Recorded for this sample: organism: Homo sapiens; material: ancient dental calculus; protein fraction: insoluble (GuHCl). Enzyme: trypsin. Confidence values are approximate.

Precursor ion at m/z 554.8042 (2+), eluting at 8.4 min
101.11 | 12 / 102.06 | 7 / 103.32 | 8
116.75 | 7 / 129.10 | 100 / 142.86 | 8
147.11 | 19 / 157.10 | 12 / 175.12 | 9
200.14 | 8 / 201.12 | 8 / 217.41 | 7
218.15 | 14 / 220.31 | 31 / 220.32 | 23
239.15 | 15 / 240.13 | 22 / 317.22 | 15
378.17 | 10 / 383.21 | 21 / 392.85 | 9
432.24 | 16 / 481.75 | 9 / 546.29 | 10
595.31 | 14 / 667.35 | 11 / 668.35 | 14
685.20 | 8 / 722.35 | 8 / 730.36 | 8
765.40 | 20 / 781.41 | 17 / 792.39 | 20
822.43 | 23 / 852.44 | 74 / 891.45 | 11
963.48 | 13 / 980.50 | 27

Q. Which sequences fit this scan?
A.
1. KQASVYDVAK, 99%

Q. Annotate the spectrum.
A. y1 (147.11) | y2 (218.15) | y3 (317.22) | y4 (432.24) | y5 (595.31) | y7 (781.41) | y8 (852.44) | y9 (980.50) | b7 (792.39) | b8 (891.45) | b9²⁺ (481.75) | y1-H2O (129.10) | y2-H2O (200.14) | y2-NH3 (201.12) | y9-NH3 (963.48) | b2-H2O (239.15) | b2-NH3 (240.13) | a1 (101.11) | precursor-NH3²⁺ (546.29) | VYD internal (378.17)

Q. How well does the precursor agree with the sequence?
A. The theoretical value, m/z 554.8035, yields a relative error of +1.3 ppm.